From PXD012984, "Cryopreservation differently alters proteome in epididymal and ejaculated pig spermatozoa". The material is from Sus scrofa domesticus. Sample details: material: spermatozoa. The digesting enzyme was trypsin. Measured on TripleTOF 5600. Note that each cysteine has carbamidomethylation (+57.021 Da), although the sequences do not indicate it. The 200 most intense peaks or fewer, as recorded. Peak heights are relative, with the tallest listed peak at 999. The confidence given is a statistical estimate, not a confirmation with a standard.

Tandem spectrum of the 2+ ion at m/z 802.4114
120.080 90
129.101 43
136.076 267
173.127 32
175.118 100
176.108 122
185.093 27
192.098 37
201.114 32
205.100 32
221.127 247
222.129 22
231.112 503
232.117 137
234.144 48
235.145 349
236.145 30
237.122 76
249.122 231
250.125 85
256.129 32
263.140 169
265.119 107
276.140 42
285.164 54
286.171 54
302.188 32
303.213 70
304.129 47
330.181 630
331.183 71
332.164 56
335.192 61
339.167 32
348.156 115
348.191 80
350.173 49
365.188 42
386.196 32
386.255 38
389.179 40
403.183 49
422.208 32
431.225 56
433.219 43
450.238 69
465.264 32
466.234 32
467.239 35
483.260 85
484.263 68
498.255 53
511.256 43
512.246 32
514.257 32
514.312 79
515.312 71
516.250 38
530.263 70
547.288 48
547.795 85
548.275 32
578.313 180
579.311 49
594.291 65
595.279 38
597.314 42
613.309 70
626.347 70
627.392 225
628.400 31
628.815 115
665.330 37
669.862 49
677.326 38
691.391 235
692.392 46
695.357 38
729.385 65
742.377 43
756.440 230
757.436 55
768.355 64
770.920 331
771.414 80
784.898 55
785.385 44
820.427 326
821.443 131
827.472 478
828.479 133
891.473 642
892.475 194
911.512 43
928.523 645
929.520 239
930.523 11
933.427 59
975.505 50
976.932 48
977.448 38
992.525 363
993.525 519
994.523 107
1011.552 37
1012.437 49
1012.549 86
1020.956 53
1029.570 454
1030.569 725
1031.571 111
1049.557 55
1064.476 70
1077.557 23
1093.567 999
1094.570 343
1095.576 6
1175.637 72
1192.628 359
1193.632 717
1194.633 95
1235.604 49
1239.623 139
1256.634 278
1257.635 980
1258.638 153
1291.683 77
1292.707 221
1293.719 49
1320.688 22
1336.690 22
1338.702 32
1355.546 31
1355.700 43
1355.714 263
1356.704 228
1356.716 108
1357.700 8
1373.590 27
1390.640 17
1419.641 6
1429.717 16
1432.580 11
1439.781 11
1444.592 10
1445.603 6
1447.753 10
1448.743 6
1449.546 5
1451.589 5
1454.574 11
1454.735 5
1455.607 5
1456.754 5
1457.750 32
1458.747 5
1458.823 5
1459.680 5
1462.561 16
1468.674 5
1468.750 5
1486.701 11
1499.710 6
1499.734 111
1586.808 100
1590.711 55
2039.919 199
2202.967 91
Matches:
1. FTVYTTAELQM(+15.99)KR [0.99]
Precursor mass error: +0.4 ppm
Share of listed intensity explained: 50%
Bonds covered: 11 of 12
Measured neutral mass: 1602.808 Da
Residues whose order the peaks leave open: Q10-M11
Assigned peaks: y1 at 175.12 | y2 at 303.21 | y4 at 578.31 | y5 at 691.39 | y6 at 820.43 | y7 at 891.47 | y8 at 992.53 | y9 at 1093.57 | y9++ at 547.29 | y10 at 1256.63 | y10++ at 628.82 | y11 at 1355.70 | y12 at 1456.75 | b2 at 249.12 | b3 at 348.19 | b4 at 511.26 | b12 at 1429.72 | y3-NH3 at 433.22 | y4-CH4SO at 514.31 | y5-CH4SO at 627.39 | y6-CH4SO at 756.44 | y7-CH4SO at 827.47 | y8-CH4SO at 928.52 | y8-NH3 at 975.51 | y9-CH4SO at 1029.57 | y10-CH4SO at 1192.63 | y10-NH3 at 1239.62 | b2-H2O at 231.11 | b3-H2O at 330.18 | b5-H2O at 594.29 | a2 at 221.13 | a4 at 483.26 | internal-TTAE at 403.18 | immonium F at 120.08 | immonium Y at 136.08 | a2 13C at 222.13 | b2-H2O 13C at 232.12 | b2 13C at 250.13 | b3-H2O 13C at 331.18 | y5-CH4SO 13C at 628.40 | y5 13C at 692.39 | y7-CH4SO 13C at 828.48 | y7 13C at 892.48 | y8-CH4SO 13C at 929.52 | y8-CH4SO 13C2 at 930.52 | y9 13C at 1094.57 | y9 13C2 at 1095.58